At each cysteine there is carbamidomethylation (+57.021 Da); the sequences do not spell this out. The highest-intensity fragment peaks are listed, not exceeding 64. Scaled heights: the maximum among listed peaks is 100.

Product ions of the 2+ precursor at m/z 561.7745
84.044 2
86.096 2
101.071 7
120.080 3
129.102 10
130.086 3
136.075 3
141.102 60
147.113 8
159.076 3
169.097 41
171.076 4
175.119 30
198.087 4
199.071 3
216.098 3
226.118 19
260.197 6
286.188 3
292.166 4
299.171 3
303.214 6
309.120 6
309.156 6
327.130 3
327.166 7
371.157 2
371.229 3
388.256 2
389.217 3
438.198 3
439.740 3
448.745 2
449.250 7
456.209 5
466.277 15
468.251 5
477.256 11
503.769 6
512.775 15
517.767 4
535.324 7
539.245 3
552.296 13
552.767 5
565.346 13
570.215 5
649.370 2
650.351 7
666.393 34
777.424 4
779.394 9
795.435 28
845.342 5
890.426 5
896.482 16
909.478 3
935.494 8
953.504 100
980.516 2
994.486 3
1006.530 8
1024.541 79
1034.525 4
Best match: QSQEDFQLK [90%]
PTMs: none
Formula: C48H75N13O18
Precursor mass error: -0.8 ppm
Peak annotations: 147.11 [y1], 260.20 [y2], 388.26 [y3], 535.32 [y4], 650.35 [y5], 779.39 [y6], 994.49 [y8], 216.10 [b2], 129.10 [y1-H2O], 130.09 [y1-NH3], 371.23 [y3-NH3], 890.43 [y7-NH3], 198.09 [b2-H2O], 199.07 [b2-NH3], 327.13 [b3-NH3], 570.22 [b5-H2O], 845.34 [b7-H2O], 101.07 [a1], 552.77 [precursor-H2O^2+], 84.04 [imm E-H2O], 86.10 [imm L/I], 120.08 [imm F]

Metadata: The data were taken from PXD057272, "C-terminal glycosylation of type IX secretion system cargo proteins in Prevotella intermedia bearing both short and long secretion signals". Species sampled: Prevotella intermedia ATCC 25611 = DSM 20706. Conditions of this sample: strain: ATCC 25611; medium: brain-heart infusion and tryptic soy broth with hemin, vitamin K and cysteine; time: 24 h growth. The protein sample was treated with trypsin for digestion. The measurements were made on Orbitrap Fusion Lumos.